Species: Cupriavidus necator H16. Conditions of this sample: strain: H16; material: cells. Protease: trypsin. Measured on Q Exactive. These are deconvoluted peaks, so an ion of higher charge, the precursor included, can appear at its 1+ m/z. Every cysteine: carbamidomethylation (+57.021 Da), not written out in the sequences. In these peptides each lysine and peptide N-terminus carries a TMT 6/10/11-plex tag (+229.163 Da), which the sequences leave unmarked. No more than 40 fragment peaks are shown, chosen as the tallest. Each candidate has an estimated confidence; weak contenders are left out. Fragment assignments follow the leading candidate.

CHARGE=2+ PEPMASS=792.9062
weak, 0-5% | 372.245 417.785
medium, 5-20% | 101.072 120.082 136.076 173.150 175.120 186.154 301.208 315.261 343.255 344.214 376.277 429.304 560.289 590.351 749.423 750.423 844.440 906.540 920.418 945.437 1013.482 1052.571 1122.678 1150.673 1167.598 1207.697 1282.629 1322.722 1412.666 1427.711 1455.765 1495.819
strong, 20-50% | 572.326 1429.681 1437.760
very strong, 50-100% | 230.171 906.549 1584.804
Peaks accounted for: y6 = 1013.482 | b2 +GG = 344.214 | b4 +LD = 572.326 | b7 +FMK = 1207.697 | b8 +D = 1322.722 | b9 +D = 1437.760 | a3 = 429.304 | p = 1584.804 | immonium F = 120.082 | whole tag = 230.171
Potential peptides:
- GGLDFMKDDE - 98%
Precursor error: +4.5 ppm | Share of listed intensity explained: 45% | Cleavages seen: 5 of 9 | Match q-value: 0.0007